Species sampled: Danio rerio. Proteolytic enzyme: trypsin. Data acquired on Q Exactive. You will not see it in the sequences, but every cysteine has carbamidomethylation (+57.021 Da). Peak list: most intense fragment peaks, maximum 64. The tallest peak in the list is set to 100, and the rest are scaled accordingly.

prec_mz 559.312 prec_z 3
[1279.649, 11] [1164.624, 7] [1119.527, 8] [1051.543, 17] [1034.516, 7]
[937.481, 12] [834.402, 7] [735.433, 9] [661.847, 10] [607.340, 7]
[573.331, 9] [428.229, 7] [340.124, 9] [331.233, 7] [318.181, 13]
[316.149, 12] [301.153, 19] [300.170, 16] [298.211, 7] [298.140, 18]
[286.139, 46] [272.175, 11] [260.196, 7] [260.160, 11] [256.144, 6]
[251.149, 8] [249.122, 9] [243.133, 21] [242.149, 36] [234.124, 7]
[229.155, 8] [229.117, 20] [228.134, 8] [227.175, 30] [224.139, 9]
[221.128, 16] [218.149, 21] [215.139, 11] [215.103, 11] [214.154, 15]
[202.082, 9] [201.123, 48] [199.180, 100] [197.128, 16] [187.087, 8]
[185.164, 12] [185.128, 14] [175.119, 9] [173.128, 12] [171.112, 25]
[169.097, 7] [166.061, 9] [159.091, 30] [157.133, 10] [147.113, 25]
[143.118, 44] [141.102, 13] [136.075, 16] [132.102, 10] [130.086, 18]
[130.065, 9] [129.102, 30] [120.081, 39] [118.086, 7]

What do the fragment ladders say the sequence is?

The precursor at m/z 559.312 with charge 3+ has a neutral mass of 1674.914 Da.

y series from the C-terminal end, starting value H2O + H+ (19.018):
y1 147.113: +128.095 = K
y2 218.149: +71.036 = A
y3 331.233: +113.084 = L/I
y5 607.340: +276.107 = a gap that fits E + F (order open)
y6 735.433: +128.093 = K
y 1051.543: +316.110 = an unresolved gap
y 1164.624: +113.081 = L/I
y 1279.649: +115.025 = D
The whole peptide (MH+) lies 396.27 above the last y ion, matching an unresolved gap

b series, read from the N-terminus, beginning at a proton (1.007):
b2 227.175: +226.168 = perhaps L/I + L/I
b3 298.211: +71.036 = A

Given the precursor mass, the b ion at 298.211 and the y ion at 1279.649 break bonds that are 99.07 apart: V

Putting the steps together: [226.168 Da]AVDL[316.110 Da]K[276.107 Da]LAK. This is not a full sequence. Read L as L or I.

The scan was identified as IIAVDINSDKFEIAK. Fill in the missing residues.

II weighs 226.168, for the gap of 226.168.
NSD weighs 316.102, for the gap of 316.110.
FE weighs 276.111, for the gap of 276.107.
Total: 1674.919 Da calculated, 1674.914 Da from the precursor.

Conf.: 99%
Fragment assignments:
- 147.113: y1
- 218.149: y2
- 331.233: y3
- 607.340: y5
- 735.433: y6
- 1051.543: y9
- 1164.624: y10
- 1279.649: y11
- 227.175: b2
- 298.211: b3
- 129.102: y1-18
- 130.086: y1-17
- 201.123: y2-17
- 1034.516: y9-17
- 199.180: a2
- 286.139: int AVD
- 120.081: imm. F